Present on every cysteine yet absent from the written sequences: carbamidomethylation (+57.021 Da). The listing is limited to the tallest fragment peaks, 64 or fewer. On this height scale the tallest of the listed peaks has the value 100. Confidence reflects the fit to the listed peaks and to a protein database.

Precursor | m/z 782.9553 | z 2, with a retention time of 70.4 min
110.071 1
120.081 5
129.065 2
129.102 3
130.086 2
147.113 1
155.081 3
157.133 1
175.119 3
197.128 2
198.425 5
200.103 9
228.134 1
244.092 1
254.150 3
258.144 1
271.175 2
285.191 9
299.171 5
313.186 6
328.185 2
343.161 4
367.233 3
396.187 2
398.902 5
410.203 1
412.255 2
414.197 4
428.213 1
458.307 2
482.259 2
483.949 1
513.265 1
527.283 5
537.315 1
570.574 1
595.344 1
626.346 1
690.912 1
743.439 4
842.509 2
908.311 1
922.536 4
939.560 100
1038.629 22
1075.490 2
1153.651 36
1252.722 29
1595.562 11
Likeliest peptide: AGAIVDVPVGVELLGR
Certainty: 0.99
Other candidates: none
Species: Schistosoma mansoni; Neutral mass: 1563.896 Da; Order not fixed by the main ion series: A1-G2, G10-E12, L13-G15
Marked peaks:
- b2, 129.065
- y1, 175.119
- int(VP), 197.128
- b3, 200.103
- int(PVG), 254.150
- a4, 285.191
- b4, 313.186
- int(IVD), 328.185
- b5, 412.255
- y4, 458.307
- int(PVGVE), 482.259
- b6, 527.283
- int(PVGVEL), 595.344
- b7, 626.346
- y7, 743.439
- y8, 842.509
- y9-17, 922.536
- y9, 939.560
- y10, 1038.629
- y11, 1153.651
- y12, 1252.722

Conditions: Taxon: Schistosoma mansoni. Experimental condition: material: esophageal fragment of adult worm; time: adult, 45 days after mouse infection. Proteins were proteolysed with trypsin. MS instrument: Q Exactive HF.